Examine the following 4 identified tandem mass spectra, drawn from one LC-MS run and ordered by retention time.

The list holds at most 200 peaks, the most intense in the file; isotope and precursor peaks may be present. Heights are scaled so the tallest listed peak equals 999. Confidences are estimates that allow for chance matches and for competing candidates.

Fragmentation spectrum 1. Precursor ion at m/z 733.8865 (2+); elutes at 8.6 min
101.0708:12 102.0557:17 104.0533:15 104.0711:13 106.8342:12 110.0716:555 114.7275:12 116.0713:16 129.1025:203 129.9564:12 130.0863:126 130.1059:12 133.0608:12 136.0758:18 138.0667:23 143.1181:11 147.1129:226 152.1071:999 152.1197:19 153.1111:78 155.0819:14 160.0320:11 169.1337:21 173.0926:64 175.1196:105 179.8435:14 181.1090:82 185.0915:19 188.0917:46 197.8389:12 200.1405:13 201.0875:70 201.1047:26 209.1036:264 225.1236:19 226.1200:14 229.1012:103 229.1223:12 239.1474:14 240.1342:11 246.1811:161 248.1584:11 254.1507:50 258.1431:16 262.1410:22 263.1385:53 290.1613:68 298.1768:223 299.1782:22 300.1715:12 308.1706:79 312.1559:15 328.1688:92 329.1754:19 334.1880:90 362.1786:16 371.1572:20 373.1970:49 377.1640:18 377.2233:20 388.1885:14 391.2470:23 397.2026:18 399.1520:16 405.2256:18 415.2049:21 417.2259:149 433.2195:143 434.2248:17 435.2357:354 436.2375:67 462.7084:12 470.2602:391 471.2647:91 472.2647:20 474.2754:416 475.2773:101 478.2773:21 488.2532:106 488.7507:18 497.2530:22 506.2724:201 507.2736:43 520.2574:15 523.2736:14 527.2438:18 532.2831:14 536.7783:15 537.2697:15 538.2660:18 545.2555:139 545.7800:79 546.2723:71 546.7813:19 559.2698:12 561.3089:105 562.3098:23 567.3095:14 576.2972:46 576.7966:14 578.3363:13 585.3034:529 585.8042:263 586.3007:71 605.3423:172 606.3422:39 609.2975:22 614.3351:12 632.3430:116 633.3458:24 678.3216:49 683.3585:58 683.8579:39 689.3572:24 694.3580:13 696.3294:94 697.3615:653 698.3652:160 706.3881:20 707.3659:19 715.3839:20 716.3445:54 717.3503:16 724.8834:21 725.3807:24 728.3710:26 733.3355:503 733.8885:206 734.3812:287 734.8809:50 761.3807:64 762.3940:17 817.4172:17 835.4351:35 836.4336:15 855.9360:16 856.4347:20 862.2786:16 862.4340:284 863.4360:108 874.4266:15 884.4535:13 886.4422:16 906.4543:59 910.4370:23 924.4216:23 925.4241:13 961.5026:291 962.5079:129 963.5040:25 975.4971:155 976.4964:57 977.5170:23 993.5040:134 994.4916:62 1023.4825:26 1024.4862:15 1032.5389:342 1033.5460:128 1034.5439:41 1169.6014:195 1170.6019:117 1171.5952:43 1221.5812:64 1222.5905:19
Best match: TK[+68.0262]HAVTEASPMVK (prob. 99%)
Theoretical neutral mass: 1465.7599 Da
Peak assignments: 102.0557 = immonium E; 104.0533 = immonium M; 110.0716 = immonium H; 129.1025 = y1-18; 130.0863 = y1-17; 130.1059 = y1-18 isotope; 147.1129 = y1; 173.0926 = int(EA-28); 181.1090 = int(HA-28); 185.0915 = int(SP); 201.0875 = int(EA); 201.1047 = int(PM-28); 209.1036 = int(HA); 229.1012 = int(PM); 246.1811 = y2; 298.1768 = b2; 299.1782 = b2 isotope; 308.1706 = int(HAV); 328.1688 = int(PMV); 329.1754 = int(PMV) isotope; 334.1880 = int(K[+68.0262]H); 377.2233 = y3; 405.2256 = int(K[+68.0262]HA); 417.2259 = b3-18; 435.2357 = b3; 436.2375 = b3 isotope; 474.2754 = y4; 475.2773 = y4 isotope; 478.2773 = a4; 497.2530 = b9^2; 506.2724 = b4; 507.2736 = b4 isotope; 536.7783 = b10-18^2; 537.2697 = b10-17^2; 545.7800 = b10^2; 561.3089 = y5; 562.3098 = y5 isotope; 576.2972 = y11-18^2; 576.7966 = y11-18^2 isotope; 585.3034 = y11^2; 585.8042 = y11^2 isotope; 586.3007 = y11^2 2nd isotope; 605.3423 = b5; 606.3422 = b5 isotope; 614.3351 = y6-18; 632.3430 = y6; 633.3458 = y6 isotope; 683.3585 = y12^2; 683.8579 = y12^2 isotope; 689.3572 = b6-17; 706.3881 = b6; 724.8834 = precursor-18^2; 725.3807 = precursor-17^2; 733.8885 = precursor^2; 761.3807 = y7; 817.4172 = b7-18; 835.4351 = b7; 836.4336 = b7 isotope; 862.4340 = y8; 863.4360 = y8 isotope; 961.5026 = y9; 962.5079 = y9 isotope; 963.5040 = y9 2nd isotope; 975.4971 = b9-18; 976.4964 = b9-18 isotope; 993.5040 = b9; 1032.5389 = y10; 1033.5460 = y10 isotope; 1034.5439 = y10 2nd isotope; 1169.6014 = y11; 1170.6019 = y11 isotope; 1171.5952 = y11 2nd isotope; 1221.5812 = b11; 1222.5905 = b11 isotope

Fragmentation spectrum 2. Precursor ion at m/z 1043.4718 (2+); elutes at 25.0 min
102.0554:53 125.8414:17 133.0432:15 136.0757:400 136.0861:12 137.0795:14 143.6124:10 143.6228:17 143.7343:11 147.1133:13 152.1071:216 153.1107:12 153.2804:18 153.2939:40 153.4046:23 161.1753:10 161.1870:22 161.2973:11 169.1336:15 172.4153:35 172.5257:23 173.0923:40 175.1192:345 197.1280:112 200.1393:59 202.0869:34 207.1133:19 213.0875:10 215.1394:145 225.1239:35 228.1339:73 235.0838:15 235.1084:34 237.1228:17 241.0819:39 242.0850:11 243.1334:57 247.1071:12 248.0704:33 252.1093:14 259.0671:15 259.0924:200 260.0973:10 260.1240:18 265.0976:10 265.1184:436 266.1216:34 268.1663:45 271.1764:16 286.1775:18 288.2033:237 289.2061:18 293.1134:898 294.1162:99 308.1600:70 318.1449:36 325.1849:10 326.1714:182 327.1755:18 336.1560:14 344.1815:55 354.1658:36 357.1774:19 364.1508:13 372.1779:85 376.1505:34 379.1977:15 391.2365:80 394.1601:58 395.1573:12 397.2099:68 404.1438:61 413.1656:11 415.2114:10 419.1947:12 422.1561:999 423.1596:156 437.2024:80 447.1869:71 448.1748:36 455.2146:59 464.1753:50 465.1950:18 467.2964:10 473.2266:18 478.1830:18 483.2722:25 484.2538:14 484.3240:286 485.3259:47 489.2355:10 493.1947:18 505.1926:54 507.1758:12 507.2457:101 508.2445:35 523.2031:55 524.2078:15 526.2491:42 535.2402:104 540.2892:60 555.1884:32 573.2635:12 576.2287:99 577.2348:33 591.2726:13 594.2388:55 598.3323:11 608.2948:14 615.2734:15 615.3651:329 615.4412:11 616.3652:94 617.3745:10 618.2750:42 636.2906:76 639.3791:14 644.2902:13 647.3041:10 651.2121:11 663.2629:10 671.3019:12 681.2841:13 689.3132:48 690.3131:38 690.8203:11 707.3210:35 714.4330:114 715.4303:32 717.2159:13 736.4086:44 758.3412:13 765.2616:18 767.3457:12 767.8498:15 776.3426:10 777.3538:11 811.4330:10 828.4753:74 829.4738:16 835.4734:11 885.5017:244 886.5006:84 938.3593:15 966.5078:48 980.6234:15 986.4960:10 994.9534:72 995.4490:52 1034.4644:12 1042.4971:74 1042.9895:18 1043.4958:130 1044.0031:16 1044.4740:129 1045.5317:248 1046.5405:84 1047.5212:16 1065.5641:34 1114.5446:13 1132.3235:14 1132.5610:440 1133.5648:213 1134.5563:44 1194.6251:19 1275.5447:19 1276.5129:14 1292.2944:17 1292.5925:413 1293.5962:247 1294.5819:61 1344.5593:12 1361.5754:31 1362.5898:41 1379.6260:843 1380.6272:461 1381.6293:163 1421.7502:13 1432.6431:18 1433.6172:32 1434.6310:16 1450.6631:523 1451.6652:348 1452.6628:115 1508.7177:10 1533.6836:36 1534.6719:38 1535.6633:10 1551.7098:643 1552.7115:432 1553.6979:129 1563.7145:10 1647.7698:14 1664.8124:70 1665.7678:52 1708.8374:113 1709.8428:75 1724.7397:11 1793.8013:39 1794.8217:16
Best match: YEEITASC[+57.0215]SC[+57.0215]GNVMK[+68.0262]IR (prob. 99%)
Theoretical neutral mass: 2084.9329 Da
Peak assignments: 102.0554 = immonium E; 133.0432 = immonium C(cam); 136.0757 = immonium Y; 137.0795 = immonium Y isotope; 173.0923 = int(TA); 175.1192 = y1; 197.1280 = int(IT-18); 215.1394 = int(IT); 225.1239 = int(EI-18); 241.0819 = int(EE-18); 242.0850 = int(EE-18) isotope; 243.1334 = int(EI); 248.0704 = int(SC[+57.0215]); 259.0924 = int(EE); 260.0973 = int(EE) isotope; 260.1240 = int(TAS); 265.1184 = a2; 266.1216 = a2 isotope; 268.1663 = int(ITA-18); 271.1764 = y2-17; 286.1775 = int(ITA); 288.2033 = y2; 289.2061 = y2 isotope; 293.1134 = b2; 294.1162 = b2 isotope; 326.1714 = int(EIT-18); 327.1755 = int(EIT-18) isotope; 344.1815 = int(EIT); 354.1658 = int(EEI-18); 372.1779 = int(EEI); 394.1601 = a3; 404.1438 = b3-18; 422.1561 = b3; 423.1596 = b3 isotope; 467.2964 = y3-17; 473.2266 = int(EEIT); 484.3240 = y3; 485.3259 = y3 isotope; 507.2457 = a4; 508.2445 = a4 isotope; 535.2402 = b4; 608.2948 = a5; 615.3651 = y4; 616.3652 = y4 isotope; 617.3745 = y4 2nd isotope; 618.2750 = b5-18; 636.2906 = b5; 689.3132 = b6-18; 690.3131 = b6-18 isotope; 707.3210 = b6; 714.4330 = y5; 715.4303 = y5 isotope; 767.3457 = y13-18^2; 767.8498 = y13-17^2; 776.3426 = b7-18; 828.4753 = y6; 829.4738 = y6 isotope; 885.5017 = y7; 886.5006 = y7 isotope; 1034.4644 = precursor-18^2; 1045.5317 = y8; 1046.5405 = y8 isotope; 1114.5446 = y9-18; 1132.5610 = y9; 1133.5648 = y9 isotope; 1292.5925 = y10; 1293.5962 = y10 isotope; 1362.5898 = y11-17; 1379.6260 = y11; 1380.6272 = y11 isotope; 1381.6293 = y11 2nd isotope; 1432.6431 = y12-18; 1450.6631 = y12; 1451.6652 = y12 isotope; 1452.6628 = y12 2nd isotope; 1534.6719 = y13-17; 1535.6633 = y13-17 isotope; 1551.7098 = y13; 1552.7115 = y13 isotope; 1647.7698 = y14-17

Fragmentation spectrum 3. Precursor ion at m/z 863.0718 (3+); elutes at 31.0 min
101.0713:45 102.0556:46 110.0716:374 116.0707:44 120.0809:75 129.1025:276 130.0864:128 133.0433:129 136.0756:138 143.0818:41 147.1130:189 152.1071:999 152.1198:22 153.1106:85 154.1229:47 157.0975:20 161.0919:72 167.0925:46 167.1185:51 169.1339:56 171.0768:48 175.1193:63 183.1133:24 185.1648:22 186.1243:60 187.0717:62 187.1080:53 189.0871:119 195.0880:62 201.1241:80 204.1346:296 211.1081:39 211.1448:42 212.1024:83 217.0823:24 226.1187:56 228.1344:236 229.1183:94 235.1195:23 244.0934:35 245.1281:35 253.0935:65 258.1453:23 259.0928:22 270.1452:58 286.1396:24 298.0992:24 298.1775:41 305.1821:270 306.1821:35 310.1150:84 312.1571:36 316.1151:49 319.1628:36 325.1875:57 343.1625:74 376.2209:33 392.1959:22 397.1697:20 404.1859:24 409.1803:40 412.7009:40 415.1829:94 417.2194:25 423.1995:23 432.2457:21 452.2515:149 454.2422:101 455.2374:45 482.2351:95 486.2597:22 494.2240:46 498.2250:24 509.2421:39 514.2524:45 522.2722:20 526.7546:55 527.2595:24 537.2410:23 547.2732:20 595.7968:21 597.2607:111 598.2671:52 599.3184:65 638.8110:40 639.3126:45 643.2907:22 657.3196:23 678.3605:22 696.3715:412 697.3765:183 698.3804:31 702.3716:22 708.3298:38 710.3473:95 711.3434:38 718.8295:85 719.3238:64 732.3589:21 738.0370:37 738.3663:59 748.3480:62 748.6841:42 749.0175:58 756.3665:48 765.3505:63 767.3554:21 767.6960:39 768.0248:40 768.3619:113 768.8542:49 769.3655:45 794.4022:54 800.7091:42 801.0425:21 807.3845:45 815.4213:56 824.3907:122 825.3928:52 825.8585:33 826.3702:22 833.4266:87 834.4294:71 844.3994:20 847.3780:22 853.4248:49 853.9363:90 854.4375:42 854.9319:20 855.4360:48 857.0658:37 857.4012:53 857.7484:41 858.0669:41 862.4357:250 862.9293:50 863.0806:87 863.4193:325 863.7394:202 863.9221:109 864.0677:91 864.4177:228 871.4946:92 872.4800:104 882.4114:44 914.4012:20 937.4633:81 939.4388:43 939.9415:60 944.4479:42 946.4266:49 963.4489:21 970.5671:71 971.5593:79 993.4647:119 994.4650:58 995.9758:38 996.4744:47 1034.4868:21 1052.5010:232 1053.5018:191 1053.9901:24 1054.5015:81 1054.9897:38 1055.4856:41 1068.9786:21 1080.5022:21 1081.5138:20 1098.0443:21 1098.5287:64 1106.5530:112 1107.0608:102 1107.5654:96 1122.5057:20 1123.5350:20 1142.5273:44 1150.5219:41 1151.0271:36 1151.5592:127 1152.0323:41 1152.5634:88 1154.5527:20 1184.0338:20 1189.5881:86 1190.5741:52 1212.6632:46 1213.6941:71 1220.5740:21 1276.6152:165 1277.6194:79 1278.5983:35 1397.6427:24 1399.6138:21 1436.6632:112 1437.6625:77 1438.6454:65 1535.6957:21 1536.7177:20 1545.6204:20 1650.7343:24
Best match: STVGHDLNLDVC[+57.0215]SK[+68.0262]C[+57.0215]HPFFTGK (prob. 99%)
Theoretical neutral mass: 2586.1995 Da
Peak assignments: 110.0716 = immonium H; 120.0809 = immonium F; 129.1025 = y1-18; 130.0864 = y1-17; 133.0433 = immonium C(cam); 147.1130 = y1; 157.0975 = int(VG); 161.0919 = a2; 167.0925 = int(GH-28); 171.0768 = b2-18; 183.1133 = int(TV-18); 186.1243 = y2-18; 187.1080 = y2-17; 189.0871 = b2; 195.0880 = int(GH); 201.1241 = int(TV); 204.1346 = y2; 228.1344 = int(LN); 229.1183 = int(DL); 235.1195 = int(HP); 245.1281 = int(PF); 253.0935 = int(HD); 258.1453 = int(TVG); 270.1452 = b3-18; 298.0992 = int(C[+57.0215]H); 305.1821 = y3; 306.1821 = y3 isotope; 310.1150 = int(GHD); 343.1625 = int(DLN); 392.1959 = int(PFF); 404.1859 = b8-17^2; 409.1803 = int(VGHD); 412.7009 = b8^2; 417.2194 = y7^2; 423.1995 = int(GHDL); 452.2515 = y4; 454.2422 = a5; 482.2351 = b5; 526.7546 = b10^2; 527.2595 = b10^2 isotope; 597.2607 = b6; 598.2671 = b6 isotope; 599.3184 = y5; 638.8110 = y10^2; 639.3126 = y10^2 isotope; 678.3605 = y6-18; 696.3715 = y6; 697.3765 = y6 isotope; 698.3804 = y6 2nd isotope; 710.3473 = b7; 718.8295 = y11^2; 767.3554 = y19^3; 767.6960 = y19^3 isotope; 768.0248 = y19^3 2nd isotope; 768.3619 = y12^2; 815.4213 = y7-18; 824.3907 = b8; 825.3928 = b8 isotope; 833.4266 = y7; 834.4294 = y7 isotope; 857.0658 = precursor-18^3; 857.4012 = precursor-18^3 isotope; 882.4114 = y14^2; 939.4388 = y15^2; 939.9415 = y15^2 isotope; 946.4266 = b16^2; 993.4647 = y8; 994.4650 = y8 isotope; 995.9758 = y16^2; 996.4744 = y16^2 isotope; 1034.4868 = b10-18; 1052.5010 = b10; 1053.5018 = b10 isotope; 1054.5015 = b10 2nd isotope; 1151.5592 = b11; 1152.5634 = b11 isotope; 1184.0338 = b20-17^2; 1189.5881 = y9; 1276.6152 = y10; 1277.6194 = y10 isotope; 1650.7343 = y13

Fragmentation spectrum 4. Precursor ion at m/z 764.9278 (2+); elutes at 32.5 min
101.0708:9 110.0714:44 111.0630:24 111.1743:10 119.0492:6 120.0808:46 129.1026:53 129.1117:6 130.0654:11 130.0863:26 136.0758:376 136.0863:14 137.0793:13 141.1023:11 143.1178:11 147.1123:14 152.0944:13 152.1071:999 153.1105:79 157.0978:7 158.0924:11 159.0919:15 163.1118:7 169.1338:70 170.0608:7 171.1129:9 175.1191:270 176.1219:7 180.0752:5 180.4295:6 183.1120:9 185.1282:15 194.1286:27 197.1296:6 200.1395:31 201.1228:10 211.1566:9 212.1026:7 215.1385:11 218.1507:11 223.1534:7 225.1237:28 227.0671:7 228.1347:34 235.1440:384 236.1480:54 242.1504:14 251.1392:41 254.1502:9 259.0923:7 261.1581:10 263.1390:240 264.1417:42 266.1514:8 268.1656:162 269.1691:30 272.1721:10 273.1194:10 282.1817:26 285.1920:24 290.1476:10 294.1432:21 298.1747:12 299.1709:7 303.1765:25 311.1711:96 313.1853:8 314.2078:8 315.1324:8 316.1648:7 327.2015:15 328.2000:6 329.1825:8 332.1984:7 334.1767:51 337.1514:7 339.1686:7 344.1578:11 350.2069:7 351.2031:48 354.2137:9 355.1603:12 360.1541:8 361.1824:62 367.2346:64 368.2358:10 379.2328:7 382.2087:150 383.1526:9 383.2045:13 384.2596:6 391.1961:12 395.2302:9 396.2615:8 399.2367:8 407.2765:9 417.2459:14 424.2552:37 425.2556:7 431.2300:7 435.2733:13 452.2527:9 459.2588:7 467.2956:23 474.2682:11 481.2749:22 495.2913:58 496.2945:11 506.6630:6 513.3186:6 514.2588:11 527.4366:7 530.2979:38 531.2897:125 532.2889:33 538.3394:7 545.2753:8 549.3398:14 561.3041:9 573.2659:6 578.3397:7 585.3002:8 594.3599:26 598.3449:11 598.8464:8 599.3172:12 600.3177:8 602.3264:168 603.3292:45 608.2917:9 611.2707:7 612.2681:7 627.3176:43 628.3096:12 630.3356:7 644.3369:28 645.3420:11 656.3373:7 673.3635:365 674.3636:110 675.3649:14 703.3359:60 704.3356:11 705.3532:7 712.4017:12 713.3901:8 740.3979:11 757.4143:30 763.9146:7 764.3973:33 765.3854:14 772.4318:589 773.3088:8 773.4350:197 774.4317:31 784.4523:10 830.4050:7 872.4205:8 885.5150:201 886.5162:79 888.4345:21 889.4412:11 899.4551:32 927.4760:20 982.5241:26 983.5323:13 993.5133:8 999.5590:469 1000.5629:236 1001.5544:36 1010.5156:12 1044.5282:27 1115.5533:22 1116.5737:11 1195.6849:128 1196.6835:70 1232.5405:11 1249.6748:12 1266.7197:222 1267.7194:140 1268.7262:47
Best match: YVAK[+68.0262]NIVAAGLADR (prob. 99%)
Theoretical neutral mass: 1527.8409 Da
Peak assignments: 136.0758 = immonium Y; 137.0793 = immonium Y isotope; 143.1178 = int(VA-28); 158.0924 = y1-17; 171.1129 = int(VA); 175.1191 = y1; 176.1219 = y1 isotope; 185.1282 = int(LA); 200.1395 = int(NI-28); 228.1347 = int(NI); 235.1440 = a2; 236.1480 = a2 isotope; 242.1504 = int(VAA); 263.1390 = b2; 264.1417 = b2 isotope; 268.1656 = int(AK[+68.0262]); 269.1691 = int(AK[+68.0262]) isotope; 273.1194 = y2-17; 290.1476 = y2; 299.1709 = int(VAAG); 311.1711 = int(K[+68.0262]N); 313.1853 = int(AAGL); 316.1648 = b3-18; 327.2015 = int(NIV); 334.1767 = b3; 344.1578 = y3-17; 361.1824 = y3; 367.2346 = int(VAK[+68.0262]); 368.2358 = int(VAK[+68.0262]) isotope; 382.2087 = int(AK[+68.0262]N); 424.2552 = int(K[+68.0262]NI); 425.2556 = int(K[+68.0262]NI) isotope; 474.2682 = y4; 481.2749 = int(VAK[+68.0262]N); 495.2913 = int(AK[+68.0262]NI); 496.2945 = int(AK[+68.0262]NI) isotope; 514.2588 = y5-17; 530.2979 = b4; 531.2897 = y5; 532.2889 = y5 isotope; 585.3002 = y6-17; 598.3449 = y11^2; 598.8464 = y11^2 isotope; 602.3264 = y6; 603.3292 = y6 isotope; 627.3176 = b5-17; 644.3369 = b5; 645.3420 = b5 isotope; 656.3373 = y7-17; 673.3635 = y7; 674.3636 = y7 isotope; 675.3649 = y7 2nd isotope; 740.3979 = b6-17; 772.4318 = y8; 773.4350 = y8 isotope; 774.4317 = y8 2nd isotope; 885.5150 = y9; 886.5162 = y9 isotope; 982.5241 = y10-17; 983.5323 = y10-17 isotope; 999.5590 = y10; 1000.5629 = y10 isotope; 1195.6849 = y11; 1196.6835 = y11 isotope; 1266.7197 = y12; 1267.7194 = y12 isotope; 1268.7262 = y12 2nd isotope

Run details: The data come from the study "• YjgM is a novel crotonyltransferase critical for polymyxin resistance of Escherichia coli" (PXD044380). Organism of origin: Escherichia coli. The study asks whether lysine crotonylation occurs in Escherichia coli and how the crotonyltransferase YjgM affects polymyxin resistance through crotonylation of PmrA. Crotonylated peptides were enriched from whole-cell protein digests and analysed by LC-MS/MS. Only one wild-type run is deposited here. Conditions of this sample: material: whole-cell protein; genotype: wild type; extract: crotonyl-lysine peptide enrichment. Digestion of the proteins employed trypsin. Setup: Q Exactive, HCD.